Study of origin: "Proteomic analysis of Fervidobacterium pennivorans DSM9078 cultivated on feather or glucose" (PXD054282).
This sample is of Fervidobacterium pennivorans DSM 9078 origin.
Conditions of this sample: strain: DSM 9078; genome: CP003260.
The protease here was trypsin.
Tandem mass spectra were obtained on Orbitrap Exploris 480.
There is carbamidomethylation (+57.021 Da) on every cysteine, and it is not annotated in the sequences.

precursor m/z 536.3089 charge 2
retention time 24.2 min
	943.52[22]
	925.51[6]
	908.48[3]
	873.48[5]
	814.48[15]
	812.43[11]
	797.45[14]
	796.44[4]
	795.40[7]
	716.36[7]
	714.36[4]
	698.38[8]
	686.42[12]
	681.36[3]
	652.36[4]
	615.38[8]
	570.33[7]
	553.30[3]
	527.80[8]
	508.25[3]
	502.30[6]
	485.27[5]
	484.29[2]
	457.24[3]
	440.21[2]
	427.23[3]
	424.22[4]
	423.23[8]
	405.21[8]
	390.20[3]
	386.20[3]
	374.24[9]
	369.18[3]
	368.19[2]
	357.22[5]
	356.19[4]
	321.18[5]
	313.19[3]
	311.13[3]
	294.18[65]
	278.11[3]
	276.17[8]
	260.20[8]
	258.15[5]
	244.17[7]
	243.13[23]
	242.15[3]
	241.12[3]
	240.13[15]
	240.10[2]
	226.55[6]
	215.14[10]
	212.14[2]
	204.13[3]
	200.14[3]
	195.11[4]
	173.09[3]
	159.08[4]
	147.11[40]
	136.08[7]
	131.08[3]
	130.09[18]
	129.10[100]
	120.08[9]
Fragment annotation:
  147.11 y1 +K
  260.20 y2 +I
  374.24 y3 +N
  502.30 y4 +Q
  615.38 y5 +L
  686.42 y6 +A
  814.48 y7 +Q
  943.52 y8 +E
  258.15 b2 +KE
  386.20 b3 +Q
  457.24 b4 +A
  570.33 b5 +L
  698.38 b6 +Q
  812.43 b7 +N
  925.51 b8 +I
  129.10 y1-H2O
  130.09 y1-NH3
  357.22 y3-NH3
  485.27 y4-NH3
  797.45 y7-NH3
  240.13 b2-H2O
  241.12 b2-NH3
  368.19 b3-H2O
  369.18 b3-NH3
  440.21 b4-NH3
  553.30 b5-NH3
  681.36 b6-NH3
  795.40 b7-NH3
  908.48 b8-NH3
  527.80 precursor-NH3^2
  242.15 int(LQ)
  313.19 int(QAL)
  356.19 int(LQN)
  427.23 int(ALQN)
Possible peptides:
1) KEQALQNIK | 0.99
PTMs: none
Formula: C46H82N14O15
Calculated mass: 1070.6084 Da
Error: -4.8 ppm
Intensity explained: 62%
Bond coverage: 8 of 8
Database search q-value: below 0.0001
Protein match: Ferredoxin (Ferpe_1120, H9UCH8)
Location: 14-22
Taxon: Fervidobacterium pennivorans
Cleavage: one end was not made by the enzyme